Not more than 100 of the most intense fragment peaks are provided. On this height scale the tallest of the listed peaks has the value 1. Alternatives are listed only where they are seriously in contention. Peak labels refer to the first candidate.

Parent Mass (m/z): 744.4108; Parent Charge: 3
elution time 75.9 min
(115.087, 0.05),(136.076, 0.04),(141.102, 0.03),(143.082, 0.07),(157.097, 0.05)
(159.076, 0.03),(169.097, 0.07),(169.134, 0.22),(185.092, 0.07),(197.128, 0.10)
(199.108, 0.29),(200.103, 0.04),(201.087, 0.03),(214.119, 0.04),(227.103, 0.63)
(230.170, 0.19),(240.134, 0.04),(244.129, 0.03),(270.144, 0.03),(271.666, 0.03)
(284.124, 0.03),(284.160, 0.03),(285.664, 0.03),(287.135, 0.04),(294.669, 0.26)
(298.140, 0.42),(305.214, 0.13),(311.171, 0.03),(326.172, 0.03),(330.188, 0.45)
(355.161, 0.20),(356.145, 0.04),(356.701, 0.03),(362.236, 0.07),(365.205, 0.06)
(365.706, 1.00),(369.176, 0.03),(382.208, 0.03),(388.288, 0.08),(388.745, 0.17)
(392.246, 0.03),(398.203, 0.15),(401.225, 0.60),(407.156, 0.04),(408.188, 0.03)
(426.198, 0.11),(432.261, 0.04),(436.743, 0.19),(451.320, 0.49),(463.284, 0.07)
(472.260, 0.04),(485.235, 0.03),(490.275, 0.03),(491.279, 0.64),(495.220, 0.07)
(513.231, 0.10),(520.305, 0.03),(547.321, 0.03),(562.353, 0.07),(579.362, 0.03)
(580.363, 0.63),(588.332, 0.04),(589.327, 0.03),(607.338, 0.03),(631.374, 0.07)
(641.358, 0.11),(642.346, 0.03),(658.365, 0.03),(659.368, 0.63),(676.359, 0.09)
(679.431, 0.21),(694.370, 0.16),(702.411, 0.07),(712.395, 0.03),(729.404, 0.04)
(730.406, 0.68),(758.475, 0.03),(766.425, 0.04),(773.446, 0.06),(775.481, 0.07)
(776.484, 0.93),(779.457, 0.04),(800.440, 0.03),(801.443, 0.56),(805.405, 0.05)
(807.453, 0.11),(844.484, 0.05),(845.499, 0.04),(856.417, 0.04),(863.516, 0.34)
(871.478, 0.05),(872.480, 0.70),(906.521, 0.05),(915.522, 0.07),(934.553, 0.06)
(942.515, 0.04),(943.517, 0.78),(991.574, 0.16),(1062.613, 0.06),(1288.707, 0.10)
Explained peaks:
y4+ 776.484
b8+ 943.517
b7+ 872.480
b5+ 730.406
b2+ 491.279
b4+ 659.368
internal-EP 227.103
y2+ 580.363
b6+ 801.443
y1+ 451.320
internal-EPA 298.140
y5+ 863.516
internal-EP-CO 199.108
internal-PV-CO 169.134
y3+ 679.431
internal-PEAG 355.161
y4++ 388.745
y7+ 991.574
tag ion 305.214
internal-PEAGA 426.198
b4-H2O+ 641.358
internal-PV 197.128
internal-PEAGAS 513.231
y10+ 1288.707
internal-AA 143.082
a4+ 631.374
a5+ 702.411
b1+ 362.236
internal-PA 169.097
y2-H2O+ 562.353
a2+ 463.284
a8+ 915.522
internal-SP 185.092
y8+ 1062.613
y6+ 934.553
a6+ 773.446
a7+ 844.484
internal-AA-CO 115.087
internal-SP-CO 157.097
y5++ 432.261
internal-AGAS 287.135
internal-PAA 240.134
y5-H2O+ 845.499
b3+ 588.332
internal-AAA 214.119
internal-AGA 200.103
y4-H2O+ 758.475
internal-AS 159.076
b5-H2O+ 712.395
internal-EPAA 369.176
internal-PVE 326.172
internal-SPV 284.160
internal-PA-CO 141.102
internal-PAAA 311.171
internal-PAAAA 382.208
internal-EA 201.087
Likeliest peptide: [+304.2071]-GEPAAAAAPEAGASPVEK[+304.2071] (confidence 99%)
PTMs: a TMTpro tag on the N-terminus and a TMTpro tag on K18
Intensity explained: 70%
Bonds covered: 16 of 17
Species: Homo sapiens
Neutral mass: 2230.211 Da
Residues the ladder does not order: P9-E10

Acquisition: Sample: Homo sapiens. Digest: trypsin. Peptides were fragmented with HCD and the spectra were recorded on Orbitrap Exploris 480.